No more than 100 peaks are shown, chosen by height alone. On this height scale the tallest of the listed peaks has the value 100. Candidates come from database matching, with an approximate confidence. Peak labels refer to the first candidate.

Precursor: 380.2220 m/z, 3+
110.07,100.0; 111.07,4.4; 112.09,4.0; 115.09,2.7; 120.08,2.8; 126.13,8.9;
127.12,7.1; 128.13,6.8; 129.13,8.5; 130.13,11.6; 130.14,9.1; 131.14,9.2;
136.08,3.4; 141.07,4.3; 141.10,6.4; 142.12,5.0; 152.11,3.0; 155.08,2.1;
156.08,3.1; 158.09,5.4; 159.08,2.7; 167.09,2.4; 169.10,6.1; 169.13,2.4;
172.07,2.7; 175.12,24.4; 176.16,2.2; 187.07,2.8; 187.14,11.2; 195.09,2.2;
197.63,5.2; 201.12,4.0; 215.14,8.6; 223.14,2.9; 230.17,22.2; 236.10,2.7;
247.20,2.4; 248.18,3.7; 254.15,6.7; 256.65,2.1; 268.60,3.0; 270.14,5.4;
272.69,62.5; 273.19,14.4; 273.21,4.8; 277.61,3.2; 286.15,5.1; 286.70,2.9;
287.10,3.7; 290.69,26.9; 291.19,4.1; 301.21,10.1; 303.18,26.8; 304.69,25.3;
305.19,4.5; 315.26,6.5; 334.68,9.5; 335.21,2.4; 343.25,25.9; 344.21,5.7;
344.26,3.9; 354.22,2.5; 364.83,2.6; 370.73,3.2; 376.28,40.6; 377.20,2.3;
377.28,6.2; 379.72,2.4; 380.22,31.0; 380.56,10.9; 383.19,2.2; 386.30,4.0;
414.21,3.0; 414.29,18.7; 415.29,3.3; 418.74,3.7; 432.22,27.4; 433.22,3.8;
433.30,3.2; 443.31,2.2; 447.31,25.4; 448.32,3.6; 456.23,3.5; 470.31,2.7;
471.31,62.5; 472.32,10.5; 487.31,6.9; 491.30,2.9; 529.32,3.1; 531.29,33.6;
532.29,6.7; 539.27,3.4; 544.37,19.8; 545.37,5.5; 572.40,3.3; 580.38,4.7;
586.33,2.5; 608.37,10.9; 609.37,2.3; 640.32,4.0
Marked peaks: 110.07 [Imm-H], 111.07 [Imm-H isotope], 112.09 [Imm-R-NH3], 126.13 [reporter ion], 127.12 [reporter ion], 128.13 [reporter ion], 129.13 [reporter ion], 130.13 [reporter ion], 130.14 [reporter ion], 131.14 [reporter ion], 158.09 [y1-NH3+], 167.09 [internal-GH-CO], 175.12 [y1+], 195.09 [internal-GH], 230.17 [tag ion], 273.21 [a1+], 286.15 [y2-NH3+], 301.21 [b1+], 303.18 [y2+], 304.69 [b4++], 305.19 [b4++ isotope], 334.68 [y5++], 354.22 [b5++], 380.22 [precursor+++], 380.56 [precursor+++ isotope], 386.30 [a2+], 414.21 [y3-H2O+], 414.29 [b2+], 415.29 [b2+ isotope], 418.74 [b6++], 432.22 [y3+], 433.22 [y3+ isotope], 443.31 [a3+], 471.31 [b3+], 472.32 [b3+ isotope], 531.29 [y4+], 532.29 [y4+ isotope], 580.38 [a4+], 608.37 [b4+]
Putative IDs:
#1 [TMT6plex]-ALGHVEQR (prob. 99%)
Mods: a TMT 6/10/11-plex tag on the N-terminus; Molecular formula: C46[13C]4H84N15[15N]O14; Calculated monoisotopic mass: 1137.6457 Da; Explained intensity: 57%; Bonds covered: 7 of 7; Source protein: tRNA (guanine-N(1)-)-methyltransferase (trmD, A0ABX6NHV9); Location: 70-77; Protein's organism: Oceanidesulfovibrio marinus; Order not shown by the fragments: none

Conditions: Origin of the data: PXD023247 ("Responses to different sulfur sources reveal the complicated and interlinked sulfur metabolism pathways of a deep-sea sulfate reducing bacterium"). Sample from Oceanidesulfovibrio marinus. Sample conditions: run type: fraction series; strain: CS1; material: cells. Peptides were produced with trypsin as the protease. The spectra come from Q Exactive Plus, and fragmentation was by HCD.